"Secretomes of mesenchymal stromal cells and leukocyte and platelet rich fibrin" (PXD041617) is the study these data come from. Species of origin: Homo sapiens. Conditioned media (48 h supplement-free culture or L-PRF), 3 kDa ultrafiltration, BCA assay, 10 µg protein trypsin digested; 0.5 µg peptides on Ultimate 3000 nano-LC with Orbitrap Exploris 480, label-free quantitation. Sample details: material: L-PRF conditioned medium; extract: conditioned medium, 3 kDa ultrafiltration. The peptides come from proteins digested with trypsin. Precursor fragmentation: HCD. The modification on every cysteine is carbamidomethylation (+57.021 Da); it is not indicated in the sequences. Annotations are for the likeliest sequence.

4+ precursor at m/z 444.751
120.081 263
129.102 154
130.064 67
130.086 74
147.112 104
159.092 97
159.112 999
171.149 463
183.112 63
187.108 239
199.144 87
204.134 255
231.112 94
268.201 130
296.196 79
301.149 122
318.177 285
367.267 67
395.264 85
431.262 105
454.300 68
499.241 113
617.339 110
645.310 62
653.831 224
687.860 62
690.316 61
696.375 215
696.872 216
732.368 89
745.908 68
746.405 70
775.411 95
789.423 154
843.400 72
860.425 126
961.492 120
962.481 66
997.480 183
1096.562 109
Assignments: y1 (147.112); y2 (204.134); y3 (318.177); y4 (431.262); y5 (617.339); y6 (732.368); y7 (860.425); y8 (997.480); y8++ (499.241); y9 (1096.562); y12++ (696.375); y13++ (745.908); y14++ (789.423); b2 (199.144); y1-H2O (129.102); y1-NH3 (130.086); y2-NH3 (187.108); y3-NH3 (301.149); y7-NH3 (843.400); y12-NH3++ (687.860); a2 (171.149); T(-h2o)V internal (183.112); VLT(-h2o) internal (296.196); VLT(-h2o)V internal (395.264); imm W (159.092); y12++ isotope (696.872); y13++ isotope (746.405)
Top hit: VVSVLT(-h2o)VVHQDWLNGK (prob. 85%); or anything else (prob. 15%)
Modifications: dehydration on T6; Elemental formula: C82H130N22O22; Explained intensity: 62%; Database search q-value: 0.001; Neutral mass: 1774.975 Da; Order taken from the database: L5-V7